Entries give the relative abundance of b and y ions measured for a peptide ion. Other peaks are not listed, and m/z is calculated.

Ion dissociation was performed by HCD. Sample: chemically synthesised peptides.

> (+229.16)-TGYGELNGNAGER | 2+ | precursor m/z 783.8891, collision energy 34
175.12 999 y1+
304.16 40 y2+
331.22 340 b1+
361.18 110 y3+
388.24 320 b2+
432.22 160 y4+
546.26 80 y5+
551.30 350 b3+
603.28 220 y6+
608.32 290 b4+
717.33 180 y7+
737.37 939 b5+
830.41 370 y8+
850.45 270 b6+
959.45 80 y9+
964.49 200 b7+
1016.48 280 y10+
1021.52 130 b8+
1135.56 160 b9+
1179.54 110 y11+
1206.60 60 b10+
1236.56 380 y12+
1263.62 30 b11+
1392.66 240 b12+

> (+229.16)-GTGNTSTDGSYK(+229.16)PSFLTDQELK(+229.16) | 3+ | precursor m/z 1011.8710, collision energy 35
287.19 190 b1+
376.28 809 y1+
388.24 160 b2+
445.26 110 b3+
489.36 549 y2+
559.30 270 b4+
618.40 220 y3+
660.35 180 b5+
703.89 30 y10++
746.46 749 y4+
814.42 759 b12++
848.43 120 b7+
861.49 270 y5+
862.95 30 b13++
882.52 150 y11++
906.46 100 b14++
962.54 380 y6+
963.46 999 b8+
964.05 60 y12++
1007.57 40 y13++
1020.48 110 b9+
1036.08 280 y14++
1075.62 240 y7+
1087.06 50 b17++
1093.59 30 y15++
1107.51 220 b10+
1144.11 60 y16++
1144.58 300 b18++
1187.63 40 y17++
1208.61 70 b19++
1222.69 110 y8+
1238.15 30 y18++
1270.57 230 b11+
1273.13 90 b20++
1309.72 110 y9+
1329.67 40 b21++
1406.77 869 y10+
1627.83 90 b12+

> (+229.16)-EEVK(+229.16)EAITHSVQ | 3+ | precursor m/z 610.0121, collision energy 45
147.08 20 y1+
359.21 70 b1+
472.79 200 b4++
488.26 130 b2+
537.32 689 b5++
572.83 999 b6++
587.32 60 b3+
629.38 480 b7++
670.89 300 y10++
679.90 270 b8++
1073.62 20 b5+
1144.66 20 b6+

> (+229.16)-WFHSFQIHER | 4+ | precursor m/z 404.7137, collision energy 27
175.12 470 y1+
221.11 300 y3++
277.66 80 y4++
304.16 559 y2+
341.69 70 y5++
350.69 230 b3++
351.85 160 y8+++
394.21 330 b4++
415.22 200 y6++
416.25 440 b1+
441.22 999 y3+
458.74 799 y7++
467.74 250 b5++
527.26 190 y8++
531.77 539 b6++
554.30 400 y4+
563.32 859 b2+
588.31 80 b7++
682.36 250 y5+
700.38 60 b3+
829.43 60 y6+
916.46 80 y7+

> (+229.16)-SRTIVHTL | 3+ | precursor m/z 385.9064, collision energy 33
132.10 140 y1+
233.15 230 y2+
237.16 70 b2++
287.68 90 b3++
317.20 20 b1+
342.21 390 y6++
344.22 220 b4++
370.21 20 y3+
393.76 999 b5++
462.28 739 b6++
469.28 20 y4+
473.30 20 b2+
512.81 50 b7++
574.35 10 b3+
687.44 70 b4+
786.50 220 b5+

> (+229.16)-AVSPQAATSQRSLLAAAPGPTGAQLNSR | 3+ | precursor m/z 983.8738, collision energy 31
175.12 80 y1+
262.15 20 y2+
301.21 240 b1+
376.19 30 y3+
400.28 270 b2+
472.25 40 y9++
487.31 300 b3+
549.29 260 y11++
584.81 40 y12++
663.87 140 b11++
688.37 20 y6+
707.39 50 b12++
712.42 30 b5+
745.40 40 y7+
763.93 90 b13++
783.46 60 b6+
812.44 20 y17++
820.47 150 b14++
854.49 50 b7+
855.99 180 b15++
890.49 20 y18++
891.51 360 b16++
927.03 999 b17++
943.50 80 y9+
954.52 40 y19++
955.54 80 b8+
998.04 20 y20++
1000.52 40 y10+
1004.06 130 b19++
1042.57 40 b9+
1048.56 40 y21++
1084.08 70 y22++
1097.57 639 y11+
1103.11 40 b21++
1119.60 50 y23++
1131.62 40 b22++
1167.14 60 b23++
1168.61 150 y12+
1170.63 30 b10+
1183.63 40 y24++
1231.17 80 b24++
1232.16 639 y25++
1239.64 110 y13+
1275.67 609 y26++
1287.71 40 b25++
1310.68 110 y14+
1325.21 330 y27++
1344.74 50 b26++
1388.25 70 b27++
1423.77 60 y15+
1536.85 30 y16+
1623.88 60 y17+
1853.04 40 b17+

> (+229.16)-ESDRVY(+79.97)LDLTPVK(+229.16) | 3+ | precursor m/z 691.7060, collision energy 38
286.70 170 y3++
337.23 40 y4++
359.19 170 b4++
376.28 519 y1+
408.72 40 b5++
446.24 20 b2+
475.34 140 y2+
530.24 100 b6++
561.27 130 b3+
572.40 849 y3+
586.78 70 b7++
644.29 999 b8++
673.44 170 y4+
700.84 130 b9++
751.36 100 b10++
756.92 100 y10++
786.53 190 y5+
799.89 10 b11++
849.42 20 b12++
857.95 30 y12++
901.56 40 y6+
1014.64 10 y7+
1287.58 30 b8+
1400.67 10 b9+
1501.71 10 b10+

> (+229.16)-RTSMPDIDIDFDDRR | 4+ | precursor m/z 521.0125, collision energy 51
166.11 519 y2++
175.12 979 y1+
193.64 70 b1++
223.63 559 y3++
244.16 40 b2++
281.14 50 y4++
287.68 120 b3++
331.22 120 y2+
353.20 90 b4++
354.67 230 y5++
386.27 70 b1+
401.73 100 b5++
412.19 70 y6++
446.25 20 y3+
459.24 999 b6++
468.73 60 y7++
487.32 20 b2+
515.78 30 b7++
526.24 20 y8++
573.29 170 b8++
574.35 70 b3+
582.79 10 y9++
705.39 60 b4+
917.47 90 b6+
1145.58 20 b8+

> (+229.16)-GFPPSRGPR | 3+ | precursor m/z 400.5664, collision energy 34
175.12 190 y1+
243.15 10 y4++
272.17 50 y2+
287.19 90 b1+
329.19 140 y3+
335.19 20 y6++
383.72 190 y7++
434.26 999 b2+
436.25 60 b6++
457.25 50 y8++
464.76 30 b7++
531.31 30 b3+
572.33 20 y5+
669.38 40 y6+
715.40 20 b5+
766.43 30 y7+

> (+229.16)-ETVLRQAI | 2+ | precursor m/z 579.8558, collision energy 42
132.10 200 y1+
203.14 100 y2+
350.23 50 y6++
359.21 80 b1+
400.75 100 y7++
414.76 450 b5++
460.26 699 b2+
478.79 120 b6++
487.30 120 y4+
514.31 140 b7++
559.33 999 b3+
600.38 100 y5+
672.41 440 b4+
699.45 220 y6+
800.50 70 y7+
828.51 190 b5+
956.57 30 b6+

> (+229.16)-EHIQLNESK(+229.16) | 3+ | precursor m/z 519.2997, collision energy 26
305.18 40 b3++
353.70 40 y4++
369.21 999 b4++
376.28 140 y1+
410.24 50 y5++
425.75 400 b5++
463.31 410 y2+
474.27 70 y6++
482.77 310 b6++
496.27 260 b2+
530.81 30 y7++
547.30 350 b7++
590.81 50 b8++
592.35 260 y3+
609.36 270 b3+
706.39 450 y4+
737.41 140 b4+
819.48 290 y5+
850.50 50 b5+
947.54 10 y6+

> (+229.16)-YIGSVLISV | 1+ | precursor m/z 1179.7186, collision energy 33
205.12 10 y2+
393.23 440 b1+
506.32 310 b2+
563.34 180 b3+
650.37 579 b4+
749.44 759 b5+
862.52 999 b6+
975.61 430 b7+
1062.64 120 b8+